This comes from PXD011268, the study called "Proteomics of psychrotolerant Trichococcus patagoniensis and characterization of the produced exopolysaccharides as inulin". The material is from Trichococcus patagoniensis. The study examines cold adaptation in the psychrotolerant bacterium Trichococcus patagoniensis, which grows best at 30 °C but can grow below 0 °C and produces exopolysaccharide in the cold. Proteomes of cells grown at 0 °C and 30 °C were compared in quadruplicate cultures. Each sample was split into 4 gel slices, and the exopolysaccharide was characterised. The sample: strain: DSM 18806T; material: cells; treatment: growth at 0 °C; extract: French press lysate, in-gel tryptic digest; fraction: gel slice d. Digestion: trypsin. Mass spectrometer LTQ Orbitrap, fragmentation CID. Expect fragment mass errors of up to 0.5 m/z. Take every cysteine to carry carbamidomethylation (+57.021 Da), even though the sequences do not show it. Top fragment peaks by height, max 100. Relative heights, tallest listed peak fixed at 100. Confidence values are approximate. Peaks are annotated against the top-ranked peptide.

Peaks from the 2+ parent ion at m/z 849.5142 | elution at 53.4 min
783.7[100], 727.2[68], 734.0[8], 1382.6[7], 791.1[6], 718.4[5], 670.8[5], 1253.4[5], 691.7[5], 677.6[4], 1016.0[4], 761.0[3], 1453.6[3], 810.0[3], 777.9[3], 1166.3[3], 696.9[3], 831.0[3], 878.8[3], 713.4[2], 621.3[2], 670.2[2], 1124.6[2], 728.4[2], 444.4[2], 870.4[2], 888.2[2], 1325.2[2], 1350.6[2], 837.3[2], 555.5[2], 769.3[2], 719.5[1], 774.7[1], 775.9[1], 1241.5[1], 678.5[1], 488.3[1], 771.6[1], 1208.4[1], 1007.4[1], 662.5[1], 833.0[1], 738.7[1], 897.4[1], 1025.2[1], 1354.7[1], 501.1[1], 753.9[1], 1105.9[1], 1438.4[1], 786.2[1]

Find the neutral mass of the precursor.
Result 1697.014 Da; calc: (m/z − 1.00728) × 2.

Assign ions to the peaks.
1124.6 (b11), 1382.6 (b13 +EE), 1453.6 (b14 +A), 727.2 (b14^2), 677.6 (y13-H2O^2), 783.7 (b15^2 or y15-H2O^2)

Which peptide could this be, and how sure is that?
LVLTQAALSKVEEALI
Chance of being right: 99%

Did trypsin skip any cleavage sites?
The count is 1, after K10.

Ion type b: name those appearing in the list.
b11, b13 and b14.

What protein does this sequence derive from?
Large ribosomal subunit protein uL4 (rplD, A0A2T5IP90), residues 192 to 207.

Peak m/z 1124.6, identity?
Ion: b11. m/z: 1124.6. Corresponds to the first 11 residues (LVLTQAALSKV), charge 1+.